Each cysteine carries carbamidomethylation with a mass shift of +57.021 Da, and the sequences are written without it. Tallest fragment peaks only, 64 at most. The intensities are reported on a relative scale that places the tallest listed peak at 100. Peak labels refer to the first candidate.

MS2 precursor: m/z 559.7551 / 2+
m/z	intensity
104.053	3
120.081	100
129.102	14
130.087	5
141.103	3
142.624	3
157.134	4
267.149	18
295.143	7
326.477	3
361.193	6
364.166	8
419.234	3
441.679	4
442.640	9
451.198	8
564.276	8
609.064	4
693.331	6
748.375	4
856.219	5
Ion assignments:
  364.166 y3
  451.198 y4
  564.276 y5
  693.331 y6
  295.143 b2
  129.102 y1-H2O
  130.087 y1-NH3
  267.149 a2
  104.053 imm(M)
  120.081 imm(F)
Peptide matches: {"FFMELSGCK": "confident, 99%"}
Elemental formula: C50H75N11O14S2 | Calculated monoisotopic mass: 1117.4936 Da | Precursor mass error: +1.8 ppm | Share of listed intensity explained: 79% | Precursor neutral mass: 1117.496 Da

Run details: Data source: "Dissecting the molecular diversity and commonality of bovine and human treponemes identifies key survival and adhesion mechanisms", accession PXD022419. Experimental condition: material: cell pellet. Cleaved with trypsin. Instrument used: Q Exactive.